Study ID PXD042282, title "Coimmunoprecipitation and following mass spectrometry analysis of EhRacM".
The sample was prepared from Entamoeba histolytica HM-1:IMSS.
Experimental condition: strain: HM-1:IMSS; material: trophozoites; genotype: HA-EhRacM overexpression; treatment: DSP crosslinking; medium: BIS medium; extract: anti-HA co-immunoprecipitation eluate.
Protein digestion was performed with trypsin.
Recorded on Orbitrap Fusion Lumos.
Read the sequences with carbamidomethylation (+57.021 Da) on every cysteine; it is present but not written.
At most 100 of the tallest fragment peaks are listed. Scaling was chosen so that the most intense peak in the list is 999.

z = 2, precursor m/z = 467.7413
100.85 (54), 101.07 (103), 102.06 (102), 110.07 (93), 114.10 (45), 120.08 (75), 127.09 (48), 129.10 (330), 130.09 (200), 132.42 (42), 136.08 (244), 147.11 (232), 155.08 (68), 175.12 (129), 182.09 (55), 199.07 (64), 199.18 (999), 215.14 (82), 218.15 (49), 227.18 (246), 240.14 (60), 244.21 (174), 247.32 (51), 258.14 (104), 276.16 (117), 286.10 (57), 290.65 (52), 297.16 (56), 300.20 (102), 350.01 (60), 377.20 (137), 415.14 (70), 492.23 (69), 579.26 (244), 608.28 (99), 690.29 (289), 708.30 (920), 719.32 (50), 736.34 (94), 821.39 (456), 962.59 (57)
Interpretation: LLESDTEK
Reliability: near certain
Formula: C39H67N9O17; Monoisotopic mass: 933.4655 Da; Precursor error: +2.7 ppm; Matched intensity: 68%; Backbone bonds with an ion: 7 of 7; Protein: Uncharacterized protein (EHI_126970, C4LWX3); Location: 554-561; Protein's organism: Entamoeba histolytica; Measured neutral mass: 933.468 Da
Matched peaks: imm. E = 102.06; y1-H2O = 129.10; y1-NH3 = 130.09; y1 = 147.11; a2 = 199.18; b2 = 227.18; y2-H2O = 258.14; y2 = 276.16; y3 = 377.20; y4 = 492.23; y5 = 579.26; y6-H2O = 690.29; y6 = 708.30; y7 = 821.39